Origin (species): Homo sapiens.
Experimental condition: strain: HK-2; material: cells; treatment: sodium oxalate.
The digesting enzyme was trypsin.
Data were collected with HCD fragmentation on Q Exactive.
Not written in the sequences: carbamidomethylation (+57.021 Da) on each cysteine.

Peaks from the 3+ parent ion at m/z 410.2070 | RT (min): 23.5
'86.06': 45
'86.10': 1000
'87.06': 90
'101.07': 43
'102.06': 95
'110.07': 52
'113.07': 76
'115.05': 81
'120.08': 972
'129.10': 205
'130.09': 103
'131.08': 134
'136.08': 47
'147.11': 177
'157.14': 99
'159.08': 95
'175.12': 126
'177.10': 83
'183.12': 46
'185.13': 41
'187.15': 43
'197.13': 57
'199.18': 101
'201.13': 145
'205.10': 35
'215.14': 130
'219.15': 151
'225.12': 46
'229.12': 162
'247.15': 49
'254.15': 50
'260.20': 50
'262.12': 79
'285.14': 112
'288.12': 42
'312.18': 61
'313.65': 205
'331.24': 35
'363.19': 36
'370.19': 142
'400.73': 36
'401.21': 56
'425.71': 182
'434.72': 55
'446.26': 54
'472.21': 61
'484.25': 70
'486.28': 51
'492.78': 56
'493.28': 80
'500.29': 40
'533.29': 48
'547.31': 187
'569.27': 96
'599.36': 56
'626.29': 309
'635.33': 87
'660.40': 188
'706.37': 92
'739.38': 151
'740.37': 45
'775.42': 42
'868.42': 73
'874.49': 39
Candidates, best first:
1. GGFVELGPCHR - 0.99
Formula: C53H81N17O15S; Theoretical neutral mass: 1227.5819 Da; Species: Homo sapiens; Cleavage: one end was not made by the enzyme; Order taken from the database: none
Assignments: y1+ = 175.12, y2+ = 312.18, y3+ = 472.21, y4+ = 569.27, y4++ = 285.14, y5+ = 626.29, y5++ = 313.65, y6+ = 739.38, y6++ = 370.19, y7+ = 868.42, y7++ = 434.72, y8++ = 484.25, b2+ = 115.05, b3+ = 262.12, y7-H2O++ = 425.71, a2+ = 87.06, int GF-CO = 177.10, int VE-CO = 201.13, int GF = 205.10, int FV-CO = 219.15, int VE = 229.12, int FV = 247.15, immonium L/I = 86.10, immonium E = 102.06, immonium H = 110.07, immonium F = 120.08